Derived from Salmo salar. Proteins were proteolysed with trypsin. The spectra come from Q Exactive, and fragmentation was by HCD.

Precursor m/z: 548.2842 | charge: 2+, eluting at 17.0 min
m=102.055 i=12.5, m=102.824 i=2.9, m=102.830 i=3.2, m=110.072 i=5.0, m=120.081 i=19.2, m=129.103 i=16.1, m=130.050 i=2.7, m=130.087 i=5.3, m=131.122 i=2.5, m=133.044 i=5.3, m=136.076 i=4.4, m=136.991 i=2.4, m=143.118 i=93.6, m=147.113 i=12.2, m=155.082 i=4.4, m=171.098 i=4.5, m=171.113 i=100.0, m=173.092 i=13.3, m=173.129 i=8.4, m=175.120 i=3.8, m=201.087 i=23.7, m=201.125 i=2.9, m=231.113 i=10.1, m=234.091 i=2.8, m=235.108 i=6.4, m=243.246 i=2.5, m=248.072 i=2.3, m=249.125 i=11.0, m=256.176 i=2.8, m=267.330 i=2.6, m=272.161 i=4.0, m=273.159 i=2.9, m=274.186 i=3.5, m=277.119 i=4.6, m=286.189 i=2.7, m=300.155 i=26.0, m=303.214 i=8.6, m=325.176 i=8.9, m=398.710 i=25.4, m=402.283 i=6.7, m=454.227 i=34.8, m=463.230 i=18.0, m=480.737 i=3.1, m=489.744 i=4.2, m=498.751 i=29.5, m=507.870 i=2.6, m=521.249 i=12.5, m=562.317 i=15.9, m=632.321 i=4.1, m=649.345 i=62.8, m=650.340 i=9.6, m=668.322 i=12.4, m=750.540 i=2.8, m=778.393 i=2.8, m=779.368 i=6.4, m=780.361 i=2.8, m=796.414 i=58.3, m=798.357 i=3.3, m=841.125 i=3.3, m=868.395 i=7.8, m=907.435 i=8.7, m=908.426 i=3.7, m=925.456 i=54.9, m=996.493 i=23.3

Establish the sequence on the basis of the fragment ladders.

Precursor m/z 548.2842 at 2+ works out to 1094.554 Da neutral mass.

y series read C-terminus first; origin at water plus a proton (19.018):
y1 147.113: +128.095 = K
y2 303.214: +156.101 = R
y3 402.283: +99.069 = V
y4 562.317: +160.034 = C(+57.02)
y5 649.345: +87.028 = S
y6 796.414: +147.069 = F
y7 925.456: +129.042 = E
y8 996.493: +71.037 = A
Step from the last y ion to MH+: 99.07 = V

b series, reading in from the N-terminus, initial value a proton (1.007):
b2 171.113: +170.106 = maybe A + V, or G + L/I; order not shown
b3 300.155: +129.042 = E

The matching sequence is VAEFSC(+57.02)VRK, which has a calculated mass of 1094.554 Da.

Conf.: 99%
Identified fragments: 102.06 imm E, 120.08 imm F, 129.10 y1-H2O, 130.09 y1-NH3, 133.04 imm C(cam), 143.12 a2, 147.11 y1, 171.11 b2, 173.09 int AE-CO, 201.09 int AE, 235.11 int FS, 248.07 int SC(+57.02), 249.13 int EF-CO, 256.18 int VR, 272.16 a3, 277.12 int EF, 286.19 y2-NH3, 300.16 b3, 303.21 y2, 325.18 y5(2+), 398.71 y6(2+), 402.28 y3, 454.23 y7-H2O(2+), 463.23 y7(2+), 489.74 y8-H2O(2+), 498.75 y8(2+), 562.32 y4, 632.32 y5-NH3, 649.35 y5, 796.41 y6, 908.43 y7-NH3, 925.46 y7, 996.49 y8